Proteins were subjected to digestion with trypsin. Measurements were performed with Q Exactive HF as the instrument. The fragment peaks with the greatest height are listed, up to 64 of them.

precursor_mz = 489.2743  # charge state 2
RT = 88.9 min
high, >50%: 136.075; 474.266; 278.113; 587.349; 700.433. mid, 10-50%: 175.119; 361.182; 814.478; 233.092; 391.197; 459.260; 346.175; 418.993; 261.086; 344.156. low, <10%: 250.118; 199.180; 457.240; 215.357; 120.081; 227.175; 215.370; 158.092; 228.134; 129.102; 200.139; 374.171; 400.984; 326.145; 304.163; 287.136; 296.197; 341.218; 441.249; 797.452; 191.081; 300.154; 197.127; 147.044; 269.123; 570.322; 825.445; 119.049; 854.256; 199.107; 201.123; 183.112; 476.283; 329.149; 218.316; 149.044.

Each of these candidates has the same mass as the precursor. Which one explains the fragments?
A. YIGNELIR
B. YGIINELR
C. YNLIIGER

Which one? C, YNLIIGER. How many b and y ions does each candidate match? 2 for A, 2 for B and 9 for C.

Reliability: 99%
Marked peaks:
136.075,imm Y
158.092,y1-NH3
175.119,y1
199.180,int. LI-CO
200.139,int. NL-CO
227.175,int. LI
228.134,int. NL
250.118,a2
261.086,b2-NH3
278.113,b2
287.136,y2-NH3
300.154,int. IGE
304.163,y2
341.218,int. NLI
344.156,y3-NH3
361.182,y3
374.171,b3-NH3
391.197,b3
457.240,y4-NH3
474.266,y4
570.322,y5-NH3
587.349,y5
700.433,y6
797.452,y7-NH3
814.478,y7